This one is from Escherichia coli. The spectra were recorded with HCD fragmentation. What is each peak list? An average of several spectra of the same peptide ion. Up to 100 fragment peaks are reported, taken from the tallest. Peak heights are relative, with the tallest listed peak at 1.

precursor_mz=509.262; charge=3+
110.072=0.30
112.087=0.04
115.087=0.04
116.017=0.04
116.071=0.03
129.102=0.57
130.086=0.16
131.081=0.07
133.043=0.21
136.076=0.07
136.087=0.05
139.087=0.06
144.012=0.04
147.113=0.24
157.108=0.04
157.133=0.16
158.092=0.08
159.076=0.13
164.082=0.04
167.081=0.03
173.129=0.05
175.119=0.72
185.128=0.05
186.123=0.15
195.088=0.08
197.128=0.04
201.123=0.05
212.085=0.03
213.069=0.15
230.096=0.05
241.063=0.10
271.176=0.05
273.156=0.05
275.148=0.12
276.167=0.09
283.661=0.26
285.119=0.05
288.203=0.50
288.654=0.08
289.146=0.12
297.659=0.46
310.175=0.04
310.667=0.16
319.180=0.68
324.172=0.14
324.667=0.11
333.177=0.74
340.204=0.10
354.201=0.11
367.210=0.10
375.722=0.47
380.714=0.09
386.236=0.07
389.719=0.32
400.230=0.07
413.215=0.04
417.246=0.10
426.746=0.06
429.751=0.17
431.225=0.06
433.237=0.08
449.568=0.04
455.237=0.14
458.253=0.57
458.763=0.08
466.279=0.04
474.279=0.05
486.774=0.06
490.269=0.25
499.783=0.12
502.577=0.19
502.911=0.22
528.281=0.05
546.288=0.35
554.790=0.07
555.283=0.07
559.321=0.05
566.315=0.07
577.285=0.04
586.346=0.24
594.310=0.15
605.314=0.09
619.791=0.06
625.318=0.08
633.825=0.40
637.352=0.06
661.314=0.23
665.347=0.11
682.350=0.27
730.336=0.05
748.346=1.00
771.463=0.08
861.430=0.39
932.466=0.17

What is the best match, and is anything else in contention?
KRDGHALSDEEIR (confident)

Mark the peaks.
y6 748.346 | b6^2 333.177 | y1 175.119 | y2 288.203 | b5^2 297.659 | y7 861.430 | y4 546.288 | b7^2 389.719 | imm. H 110.072 | y5 661.314 | y8 932.466 | int. AL-CO 157.133 | b5 594.310 | b6-H2O^2 324.172 | b5-NH3^2 289.146 | b6-NH3^2 324.667 | b6 665.347 | y3 417.246 | b7-H2O^2 380.714 | y1-NH3 158.092 | int. GH 195.088 | b5-H2O^2 288.654 | b8^2 433.237 | a5 566.315 | b3 400.230 | b11^2 619.791 | a6 637.352 | y6-H2O 730.336 | int. AL 185.128 | int. LS-CO 173.129 | int. LS 201.123 | y2-NH3 271.176 | y4-H2O 528.281 | imm. R-NH3 112.087 | b5-NH3 577.285 | y1-H2O 157.108

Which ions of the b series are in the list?
b3, b5, b6, b7, b8 and b11.

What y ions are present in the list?
y1, y2, y3, y4, y5, y6, y7 and y8.

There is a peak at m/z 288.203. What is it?
The m/z 288.203 peak is y2, meaning the last 2 residues (IR), charge 1+.